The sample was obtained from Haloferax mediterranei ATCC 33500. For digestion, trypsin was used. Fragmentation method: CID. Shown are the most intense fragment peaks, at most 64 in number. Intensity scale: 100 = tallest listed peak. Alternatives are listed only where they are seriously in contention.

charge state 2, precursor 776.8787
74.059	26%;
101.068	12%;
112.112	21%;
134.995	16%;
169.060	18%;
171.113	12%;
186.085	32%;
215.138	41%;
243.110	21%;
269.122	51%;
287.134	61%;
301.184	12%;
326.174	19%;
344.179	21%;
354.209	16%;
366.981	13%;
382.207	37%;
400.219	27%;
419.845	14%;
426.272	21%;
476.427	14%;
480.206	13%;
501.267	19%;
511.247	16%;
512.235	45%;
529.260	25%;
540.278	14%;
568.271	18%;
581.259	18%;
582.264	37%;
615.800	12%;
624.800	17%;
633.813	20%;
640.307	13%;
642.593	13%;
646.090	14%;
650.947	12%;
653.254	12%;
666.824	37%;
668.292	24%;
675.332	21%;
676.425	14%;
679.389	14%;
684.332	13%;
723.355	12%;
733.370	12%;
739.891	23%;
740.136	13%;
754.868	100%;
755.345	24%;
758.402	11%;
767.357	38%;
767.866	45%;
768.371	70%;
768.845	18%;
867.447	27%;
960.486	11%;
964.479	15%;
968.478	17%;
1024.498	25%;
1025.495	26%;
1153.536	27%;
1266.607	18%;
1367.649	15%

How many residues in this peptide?
Residue count: 15.

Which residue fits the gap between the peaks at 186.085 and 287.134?
Taking the difference yields 101.049, in agreement with threonine (T), residue mass 101.048.

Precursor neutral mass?
1551.743 Da, obtained as 2 × (m/z − 1.00728).

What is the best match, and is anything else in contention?
GQTLEGTVVSTDM(ox)AK (prob. 0.99)

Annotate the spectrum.
imm(T) (74.059), b2-17 (169.060), b2 (186.085), int. TL (215.138), b3-18 (269.122), b3 (287.134), y3-64 (301.184), int. TLE (344.179), b4-18 (382.207), b4 (400.219), y4 (480.206), a5 (501.267), b5-18 (511.247), b5-17 (512.235), b5 (529.260), b6-18 (568.271), y5 (581.259), y12-18(2+) (624.800), y12(2+) (633.813), y6 (668.292), y13-18(2+) (675.332), y13(2+) (684.332), y7 (767.357), precursor-18(2+) (767.866), precursor-17(2+) (768.371), b9-18 (867.447), y10 (1024.498), y10+i (1025.495), y11 (1153.536), y12 (1266.607), y13 (1367.649)

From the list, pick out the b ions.
b2, b3, b4 and b5.